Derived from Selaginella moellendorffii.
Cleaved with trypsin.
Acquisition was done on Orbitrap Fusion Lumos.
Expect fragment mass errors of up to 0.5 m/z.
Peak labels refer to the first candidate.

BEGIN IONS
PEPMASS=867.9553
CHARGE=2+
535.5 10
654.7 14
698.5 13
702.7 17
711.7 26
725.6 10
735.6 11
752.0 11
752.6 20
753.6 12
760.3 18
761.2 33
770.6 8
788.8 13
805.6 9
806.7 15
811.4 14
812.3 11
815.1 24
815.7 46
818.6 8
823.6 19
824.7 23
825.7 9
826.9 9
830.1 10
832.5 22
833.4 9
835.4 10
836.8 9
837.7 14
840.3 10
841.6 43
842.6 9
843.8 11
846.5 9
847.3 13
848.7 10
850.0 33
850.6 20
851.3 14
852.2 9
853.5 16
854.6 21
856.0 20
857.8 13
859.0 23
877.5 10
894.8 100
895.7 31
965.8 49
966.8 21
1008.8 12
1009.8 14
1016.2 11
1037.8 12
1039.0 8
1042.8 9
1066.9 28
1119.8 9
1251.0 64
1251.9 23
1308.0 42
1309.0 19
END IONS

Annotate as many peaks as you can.
y4 535.5, y12++ 654.7, y5 698.5, y13++ 711.7, b8-H2O 752.6, b8-H2O isotope 753.6, y14++ 761.2, b8 770.6, b9-H2O 823.6, b9-NH3 824.7, b9-NH3 isotope 825.7, b9 841.6, b9 isotope 842.6, y7 894.8, y7 isotope 895.7, y8 965.8, y8 isotope 966.8, b11 1037.8, b11 isotope 1039.0, y9 1066.9, y11 1251.0, y11 isotope 1251.9, y12 1308.0, y12 isotope 1309.0

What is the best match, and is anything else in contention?
VDVNGPSTAPVYQFLK
Estimated confidence: 0.99
Competing matches: n/a